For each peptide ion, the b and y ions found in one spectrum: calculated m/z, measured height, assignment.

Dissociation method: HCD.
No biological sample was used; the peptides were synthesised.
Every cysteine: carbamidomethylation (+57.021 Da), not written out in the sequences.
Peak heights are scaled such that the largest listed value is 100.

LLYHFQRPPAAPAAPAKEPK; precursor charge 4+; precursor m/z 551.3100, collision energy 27
1) mass 147.1128, i 7, label y1
2) mass 227.1754, i 13, label b2
3) mass 244.1656, i 57, label y2
4) mass 335.2001, i 100, label y6 2+
5) mass 370.7187, i 10, label y7 2+
6) mass 373.2082, i 3, label y3
7) mass 390.2387, i 2, label b3
8) mass 432.2400, i 6, label b11 3+
9) mass 454.7636, i 10, label y9 2+
10) mass 464.5909, i 2, label b12 3+
11) mass 479.7665, i 5, label b7 2+
12) mass 488.2700, i 2, label b13 3+
13) mass 501.3031, i 8, label y4
14) mass 510.2913, i 4, label y15 3+
15) mass 527.2977, i 6, label b4
16) mass 528.2929, i 2, label b8 2+
17) mass 559.3141, i 12, label y16 3+
18) mass 572.3402, i 14, label y5
19) mass 574.3271, i 2, label y12 2+
20) mass 605.0004, i 25, label y17 3+
21) mass 612.3378, i 6, label b10 2+
22) mass 622.8535, i 6, label y13 2+
23) mass 647.8564, i 70, label b11 2+
24) mass 653.6915, i 41, label b18 3+
25) mass 659.3549, i 37, label y18 3+
26) mass 669.3930, i 68, label y6
27) mass 674.3661, i 3, label b5
28) mass 686.0424, i 3, label b19 3+
29) mass 696.3828, i 4, label b12 2+
30) mass 697.0496, i 5, label y19 3+
31) mass 731.9013, i 99, label b13 2+
32) mass 740.4301, i 5, label y7
33) mass 764.9333, i 2, label y15 2+
34) mass 767.4199, i 82, label b14 2+
35) mass 802.4246, i 3, label b6
36) mass 811.4672, i 4, label y8
37) mass 838.4676, i 7, label y16 2+
38) mass 851.4648, i 10, label b16 2+
39) mass 908.5200, i 3, label y9
40) mass 915.5123, i 2, label b17 2+
41) mass 958.5258, i 4, label b7
42) mass 1294.7054, i 2, label b11

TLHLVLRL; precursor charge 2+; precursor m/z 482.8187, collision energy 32
1) mass 132.1019, i 1, label y1
2) mass 215.1390, i 4, label b2
3) mass 288.2030, i 4, label y2
4) mass 352.1979, i 26, label b3
5) mass 375.7529, i 100, label y6 2+
6) mass 401.2871, i 8, label y3
7) mass 417.2714, i 2, label b7 2+
8) mass 432.2949, i 5, label y7 2+
9) mass 465.2820, i 3, label b4
10) mass 500.3555, i 55, label y4
11) mass 564.3504, i 1, label b5
12) mass 613.4396, i 67, label y5
13) mass 677.4344, i 1, label b6
14) mass 750.4985, i 33, label y6
15) mass 863.5825, i 1, label y7

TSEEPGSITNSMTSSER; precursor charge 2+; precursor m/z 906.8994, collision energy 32
1) mass 175.1190, i 12, label y1
2) mass 189.0870, i 14, label b2
3) mass 304.1616, i 2, label y2
4) mass 318.1296, i 15, label b3
5) mass 391.1936, i 5, label y3
6) mass 447.1722, i 12, label b4
7) mass 478.2256, i 9, label y4
8) mass 579.2733, i 13, label y5
9) mass 683.8170, i 79, label y13 2+
10) mass 688.2784, i 2, label b7
11) mass 710.3138, i 10, label y6
12) mass 748.3383, i 2, label y14 2+
13) mass 797.3458, i 18, label y7
14) mass 801.3625, i 2, label b8
15) mass 911.3887, i 27, label y8
16) mass 1012.4364, i 65, label y9
17) mass 1125.5205, i 19, label y10
18) mass 1212.5525, i 14, label y11
19) mass 1269.5740, i 20, label y12
20) mass 1366.6267, i 100, label y13
21) mass 1495.6693, i 4, label y14
22) mass 1624.7119, i 2, label y15

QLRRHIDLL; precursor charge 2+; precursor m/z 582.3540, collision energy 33
1) mass 132.1019, i 11, label y1
2) mass 245.1860, i 5, label y2
3) mass 402.7512, i 5, label b6 2+
4) mass 460.2647, i 100, label b7 2+
5) mass 516.8067, i 11, label b8 2+
6) mass 554.3521, i 19, label b4
7) mass 610.3559, i 5, label y5

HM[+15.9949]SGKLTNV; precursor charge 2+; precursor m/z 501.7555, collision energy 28
1) mass 118.0863, i 28, label y1
2) mass 232.1292, i 66, label y2
3) mass 285.1016, i 80, label b2
4) mass 333.1768, i 25, label y3
5) mass 443.2160, i 30, label b8 2+
6) mass 670.3341, i 20, label b6
7) mass 718.4094, i 100, label y7
8) mass 771.3818, i 21, label b7
9) mass 865.4448, i 97, label y8

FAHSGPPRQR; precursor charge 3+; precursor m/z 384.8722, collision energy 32
1) mass 175.1190, i 17, label y1
2) mass 219.1128, i 3, label b2
3) mass 303.1775, i 4, label y2
4) mass 327.1957, i 4, label y5 2+
5) mass 355.7065, i 21, label y6 2+
6) mass 399.2225, i 100, label y7 2+
7) mass 467.7519, i 32, label y8 2+
8) mass 503.2705, i 23, label y9 2+
9) mass 797.4377, i 8, label y7

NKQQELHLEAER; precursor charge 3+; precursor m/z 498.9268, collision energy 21
1) mass 175.1190, i 1, label y1
2) mass 243.1452, i 1, label b2
3) mass 371.1981, i 1, label b6 2+
4) mass 371.2037, i 1, label b3
5) mass 377.6957, i 1, label y6 2+
6) mass 434.2378, i 2, label y7 2+
7) mass 439.7276, i 1, label b7 2+
8) mass 496.2696, i 1, label b8 2+
9) mass 499.2623, i 100, label b4
10) mass 504.2412, i 1, label y4
11) mass 560.7909, i 1, label b9 2+
12) mass 562.7884, i 1, label y9 2+
13) mass 617.3253, i 1, label y5
14) mass 626.8177, i 3, label y10 2+
15) mass 628.3049, i 1, label b5
16) mass 660.8307, i 1, label b11 2+
17) mass 741.3890, i 1, label b6
18) mass 754.3842, i 1, label y6

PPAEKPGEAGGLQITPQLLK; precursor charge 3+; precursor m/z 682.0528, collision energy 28
1) mass 147.1128, i 19, label y1
2) mass 187.1441, i 3, label y3 2+
3) mass 195.1128, i 3, label b2
4) mass 260.1969, i 19, label y2
5) mass 266.1499, i 3, label b3
6) mass 299.6998, i 5, label y5 2+
7) mass 350.2236, i 4, label y6 2+
8) mass 373.2809, i 12, label y3
9) mass 395.1925, i 11, label b4
10) mass 403.7058, i 9, label b8 2+
11) mass 439.2243, i 20, label b9 2+
12) mass 467.7351, i 11, label b10 2+
13) mass 470.7949, i 12, label y8 2+
14) mass 496.2458, i 27, label b11 2+
15) mass 501.3395, i 3, label y4
16) mass 523.2875, i 18, label b5
17) mass 527.3370, i 3, label y9 2+
18) mass 552.7878, i 71, label b12 2+
19) mass 598.3923, i 85, label y5
20) mass 616.8171, i 100, label b13 2+
21) mass 673.3591, i 54, label b14 2+
22) mass 699.4399, i 97, label y6
23) mass 723.8830, i 35, label b15 2+
24) mass 761.4354, i 7, label y15 2+
25) mass 772.4094, i 3, label b16 2+
26) mass 806.4043, i 11, label b8
27) mass 812.5240, i 89, label y7
28) mass 825.4828, i 3, label y16 2+
29) mass 836.4387, i 17, label b17 2+
30) mass 877.4414, i 11, label b9
31) mass 892.9807, i 16, label b18 2+
32) mass 925.5227, i 11, label y18 2+
33) mass 934.4629, i 8, label b10
34) mass 940.5826, i 59, label y8
35) mass 949.5227, i 6, label b19 2+
36) mass 974.0491, i 57, label y19 2+
37) mass 991.4843, i 10, label b11
38) mass 1053.6666, i 7, label y9
39) mass 1104.5684, i 23, label b12
40) mass 1110.6881, i 6, label y10
41) mass 1167.7096, i 9, label y11
42) mass 1232.6270, i 6, label b13
43) mass 1238.7467, i 4, label y12
44) mass 1345.7111, i 3, label b14
45) mass 1446.7587, i 3, label b15
46) mass 1521.8635, i 3, label y15

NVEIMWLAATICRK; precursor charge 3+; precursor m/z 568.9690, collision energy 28
1) mass 147.1128, i 2, label y1
2) mass 214.1186, i 22, label b2
3) mass 343.1612, i 6, label b3
4) mass 410.2289, i 3, label y7 2+
5) mass 463.2446, i 3, label y3
6) mass 466.7709, i 3, label y8 2+
7) mass 559.8106, i 15, label y9 2+
8) mass 576.3286, i 2, label y4
9) mass 625.3308, i 27, label y10 2+
10) mass 677.3763, i 7, label y5
11) mass 681.8729, i 31, label y11 2+
12) mass 746.3942, i 100, label y12 2+
13) mass 748.4134, i 11, label y6
14) mass 795.9283, i 9, label y13 2+
15) mass 819.4506, i 20, label y7
16) mass 932.5346, i 10, label y8
17) mass 1118.6139, i 5, label y9
18) mass 1249.6544, i 1, label y10

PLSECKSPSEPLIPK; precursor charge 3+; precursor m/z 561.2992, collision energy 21
1) mass 147.1128, i 9, label y1
2) mass 211.1441, i 42, label b2
3) mass 244.1656, i 44, label y2
4) mass 284.1969, i 5, label y5 2+
5) mass 298.1761, i 4, label b3
6) mass 358.1758, i 3, label b6 2+
7) mass 401.6918, i 15, label b7 2+
8) mass 427.2187, i 5, label b4
9) mass 440.7606, i 20, label y8 2+
10) mass 450.2182, i 2, label b8 2+
11) mass 484.2766, i 16, label y9 2+
12) mass 493.7342, i 2, label b9 2+
13) mass 558.2555, i 17, label b10 2+
14) mass 567.3865, i 13, label y5
15) mass 587.2494, i 3, label b5
16) mass 628.3394, i 10, label y11 2+
17) mass 663.3239, i 14, label b12 2+
18) mass 692.8607, i 6, label y12 2+
19) mass 715.3444, i 13, label b6
20) mass 719.8660, i 28, label b13 2+
21) mass 736.3767, i 100, label y13 2+
22) mass 783.4611, i 3, label y7
23) mass 792.9187, i 18, label y14 2+
24) mass 802.3763, i 6, label b7
25) mass 880.5139, i 13, label y8
26) mass 967.5459, i 5, label y9

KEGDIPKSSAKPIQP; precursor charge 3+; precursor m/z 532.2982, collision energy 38
1) mass 116.0706, i 100, label y1
2) mass 244.1292, i 5, label y2
3) mass 258.1448, i 10, label b2
4) mass 315.1663, i 5, label b3
5) mass 357.2133, i 2, label y3
6) mass 384.7162, i 1, label b7 2+
7) mass 414.2347, i 2, label y8 2+
8) mass 428.2322, i 3, label b8 2+
9) mass 430.1932, i 30, label b4
10) mass 454.2660, i 10, label y4
11) mass 471.7482, i 2, label b9 2+
12) mass 478.2822, i 1, label y9 2+
13) mass 507.2667, i 12, label b10 2+
14) mass 526.8086, i 2, label y10 2+
15) mass 543.2773, i 59, label b5
16) mass 571.3142, i 9, label b11 2+
17) mass 582.3610, i 2, label y5
18) mass 583.3506, i 1, label y11 2+
19) mass 619.8406, i 4, label b12 2+
20) mass 640.3301, i 8, label b6
21) mass 669.3748, i 1, label y13 2+
22) mass 676.3826, i 4, label b13 2+
23) mass 740.4119, i 4, label b14 2+
24) mass 740.4301, i 4, label y7
25) mass 768.4250, i 4, label b7
26) mass 827.4622, i 6, label y8
27) mass 855.4570, i 2, label b8
28) mass 955.5571, i 2, label y9
29) mass 1013.5262, i 5, label b10
30) mass 1052.6099, i 1, label y10
31) mass 1141.6212, i 4, label b11

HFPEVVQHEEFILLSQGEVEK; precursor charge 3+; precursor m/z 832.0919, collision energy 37
1) mass 147.1128, i 32, label y1
2) mass 276.1554, i 14, label y2
3) mass 285.1346, i 100, label b2
4) mass 375.2238, i 11, label y3
5) mass 504.2664, i 4, label y4
6) mass 552.2671, i 3, label b9 2+
7) mass 561.2878, i 13, label y5
8) mass 610.2984, i 4, label b5
9) mass 616.7884, i 15, label b10 2+
10) mass 689.3464, i 6, label y6
11) mass 690.3226, i 16, label b11 2+
12) mass 709.3668, i 7, label b6
13) mass 746.8646, i 3, label b12 2+
14) mass 776.3785, i 22, label y7
15) mass 829.4252, i 3, label y14 2+
16) mass 837.4254, i 11, label b7
17) mass 889.4625, i 13, label y8
18) mass 1002.5466, i 11, label y9
19) mass 1105.5706, i 3, label y19 2+
20) mass 1262.6991, i 8, label y11